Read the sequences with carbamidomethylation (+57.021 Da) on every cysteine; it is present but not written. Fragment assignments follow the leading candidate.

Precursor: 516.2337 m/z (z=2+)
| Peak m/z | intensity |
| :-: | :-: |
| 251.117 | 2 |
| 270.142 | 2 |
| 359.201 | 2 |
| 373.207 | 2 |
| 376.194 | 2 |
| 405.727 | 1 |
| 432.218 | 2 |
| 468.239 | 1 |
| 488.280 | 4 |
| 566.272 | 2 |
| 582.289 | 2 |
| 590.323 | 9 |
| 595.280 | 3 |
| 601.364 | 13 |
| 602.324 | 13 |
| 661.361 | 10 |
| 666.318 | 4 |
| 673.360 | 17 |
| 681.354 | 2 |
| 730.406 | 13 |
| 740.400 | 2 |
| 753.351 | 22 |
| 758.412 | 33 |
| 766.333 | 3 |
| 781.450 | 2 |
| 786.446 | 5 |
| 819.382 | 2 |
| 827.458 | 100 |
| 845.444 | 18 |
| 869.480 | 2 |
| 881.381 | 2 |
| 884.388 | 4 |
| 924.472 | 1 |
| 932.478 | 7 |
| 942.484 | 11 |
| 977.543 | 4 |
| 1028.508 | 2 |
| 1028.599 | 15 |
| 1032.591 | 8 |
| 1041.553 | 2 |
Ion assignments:
y3: 432.218
y4: 595.280
y5: 666.318
y6: 753.351
y7: 884.388
a2: 251.117
Likeliest peptide: FMSAYEQR
Assignment confidence: fairly high, 90%
Other possibilities: none close
Organism: Mus musculus; Neutral mass: 1030.453 Da

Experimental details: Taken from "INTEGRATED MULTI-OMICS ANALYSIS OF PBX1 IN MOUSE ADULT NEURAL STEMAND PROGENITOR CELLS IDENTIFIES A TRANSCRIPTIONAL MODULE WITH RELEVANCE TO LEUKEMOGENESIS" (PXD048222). The origin of the sample is Mus musculus. The digestion used trypsin. Spectra from timsTOF Pro 2. Fragment m/z values are singly charged equivalents where a charge could be assigned, and as recorded otherwise.